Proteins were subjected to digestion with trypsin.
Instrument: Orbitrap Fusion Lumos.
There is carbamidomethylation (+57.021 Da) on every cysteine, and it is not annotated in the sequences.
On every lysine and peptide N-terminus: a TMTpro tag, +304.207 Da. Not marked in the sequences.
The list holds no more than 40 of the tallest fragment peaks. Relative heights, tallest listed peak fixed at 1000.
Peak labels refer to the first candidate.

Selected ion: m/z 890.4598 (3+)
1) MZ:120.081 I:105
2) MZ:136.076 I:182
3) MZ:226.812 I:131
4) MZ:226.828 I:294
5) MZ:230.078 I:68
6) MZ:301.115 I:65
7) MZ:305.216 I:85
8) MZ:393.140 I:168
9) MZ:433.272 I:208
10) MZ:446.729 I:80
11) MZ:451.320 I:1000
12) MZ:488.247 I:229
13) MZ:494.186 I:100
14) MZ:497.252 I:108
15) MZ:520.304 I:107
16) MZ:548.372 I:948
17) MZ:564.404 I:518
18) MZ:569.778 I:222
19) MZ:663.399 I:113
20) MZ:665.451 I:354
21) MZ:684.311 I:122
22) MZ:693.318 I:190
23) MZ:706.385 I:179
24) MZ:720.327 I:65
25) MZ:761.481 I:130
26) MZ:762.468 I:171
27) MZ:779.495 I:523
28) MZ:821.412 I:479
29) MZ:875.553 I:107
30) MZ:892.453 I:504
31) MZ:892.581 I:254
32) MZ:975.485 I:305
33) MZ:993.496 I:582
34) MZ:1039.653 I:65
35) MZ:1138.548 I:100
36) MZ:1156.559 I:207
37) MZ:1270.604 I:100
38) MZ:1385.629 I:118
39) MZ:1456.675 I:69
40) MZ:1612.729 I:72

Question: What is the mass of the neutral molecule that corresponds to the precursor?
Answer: That works out to 2668.358 Da: (m/z − 1.00728) × 3.

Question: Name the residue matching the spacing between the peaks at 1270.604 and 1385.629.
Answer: For a gap of 115.025, the match is aspartate (D), with residue mass 115.027.

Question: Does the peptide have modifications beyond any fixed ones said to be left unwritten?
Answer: No.

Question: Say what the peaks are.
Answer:
- imm. F, 120.08
- imm. Y, 136.08
- internal ND, 230.08
- internal NDA, 301.12
- tag ion, 305.22
- internal YND, 393.14
- b(1), 433.27
- y(1), 451.32
- internal TYND, 494.19
- b(2), 520.30
- y(2), 564.40
- y(3), 665.45
- b(3), 706.39
- y(4)-H2O, 761.48
- y(4)-NH3, 762.47
- y(4), 779.50
- b(4), 821.41
- y(5)-NH3, 875.55
- b(5), 892.45
- y(5), 892.58
- b(6)-H2O, 975.49
- b(6), 993.50
- y(6), 1039.65
- b(7)-H2O, 1138.55
- b(7), 1156.56
- b(8), 1270.60
- b(9), 1385.63
- b(10), 1456.68
- b(12)-H2O, 1612.73

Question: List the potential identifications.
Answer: QSWDATYNDASSFLNTLK
Match confidence: 0.99